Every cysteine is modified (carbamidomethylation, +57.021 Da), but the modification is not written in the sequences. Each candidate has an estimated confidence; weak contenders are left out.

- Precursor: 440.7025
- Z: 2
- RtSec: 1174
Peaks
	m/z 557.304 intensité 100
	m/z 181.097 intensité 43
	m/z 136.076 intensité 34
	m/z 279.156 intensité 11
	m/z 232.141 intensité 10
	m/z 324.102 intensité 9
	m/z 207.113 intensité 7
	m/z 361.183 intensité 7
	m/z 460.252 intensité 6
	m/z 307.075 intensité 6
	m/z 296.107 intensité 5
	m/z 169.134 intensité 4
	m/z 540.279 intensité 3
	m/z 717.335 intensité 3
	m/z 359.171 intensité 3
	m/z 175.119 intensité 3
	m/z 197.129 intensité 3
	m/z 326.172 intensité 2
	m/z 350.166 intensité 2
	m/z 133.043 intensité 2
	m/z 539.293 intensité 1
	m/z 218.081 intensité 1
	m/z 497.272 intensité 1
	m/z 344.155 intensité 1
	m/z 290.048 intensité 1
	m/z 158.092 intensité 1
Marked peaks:
175.12,y1
232.14,y2
361.18,y3
460.25,y4
557.30,y5
279.16,y5++
717.34,y6
359.17,y6++
324.10,b2
158.09,y1-NH3
344.16,y3-NH3
539.29,y5-H2O
540.28,y5-NH3
350.17,y6-H2O++
296.11,a2
169.13,int. PV-CO
197.13,int. PV
326.17,int. PVE
133.04,C(cam) immonium
136.08,Y immonium
Match: YCPVEGR (99%)
Formula: C37H57N11O12S
Matched intensity: 78%
Neutral mass: 879.390 Da

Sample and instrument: The sample originates from Lepeophtheirus salmonis. Sample conditions: material: cement (egg string material); time: adult female; extract: SDS-PAGE gel band at 100 kDa. The digesting enzyme was trypsin. Mass spectrometer: Orbitrap Eclipse. Fragmentation method: HCD.